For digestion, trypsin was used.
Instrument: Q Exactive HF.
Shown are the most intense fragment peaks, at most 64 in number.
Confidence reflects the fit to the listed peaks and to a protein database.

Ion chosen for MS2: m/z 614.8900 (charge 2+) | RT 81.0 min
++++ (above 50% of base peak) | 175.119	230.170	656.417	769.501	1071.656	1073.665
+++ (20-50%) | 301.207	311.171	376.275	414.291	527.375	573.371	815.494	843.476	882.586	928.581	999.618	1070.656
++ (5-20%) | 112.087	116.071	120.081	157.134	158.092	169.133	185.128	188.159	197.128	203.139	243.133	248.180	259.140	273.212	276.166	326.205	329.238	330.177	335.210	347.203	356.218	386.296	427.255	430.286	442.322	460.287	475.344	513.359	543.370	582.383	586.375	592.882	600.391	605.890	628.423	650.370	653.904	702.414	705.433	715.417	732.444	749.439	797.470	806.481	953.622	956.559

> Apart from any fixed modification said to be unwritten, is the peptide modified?
Yes, list a TMT 6/10/11-plex tag on the N-terminus.

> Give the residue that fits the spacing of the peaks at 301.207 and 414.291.
The two peaks differ by 113.084; this matches leucine or isoleucine (L/I), residue mass 113.084.

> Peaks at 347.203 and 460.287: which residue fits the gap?
The gap comes to 113.084. The residue that fits is leucine or isoleucine (L/I), residue mass 113.084.

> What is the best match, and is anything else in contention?
(+229.16)-ALIEILATR
Reliability: near certain

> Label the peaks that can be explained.
112.087	imm R-17
157.134	LA-28 internal
158.092	y1-17
175.119	y1
185.128	LA internal
230.170	cleaved tag
243.133	IE internal
259.140	y2-17
273.212	a1
276.166	y2
301.207	b1
330.177	y3-17
347.203	y3
356.218	LIE internal
386.296	a2
414.291	b2
427.255	EILA internal
460.287	y4
527.375	b3
573.371	y5
605.890	precursor-18^2
628.423	a4
656.417	b4
702.414	y6
769.501	b5
815.494	y7
882.586	b6
928.581	y8
953.622	b7

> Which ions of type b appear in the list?
b1, b2, b3, b4, b5, b6 and b7.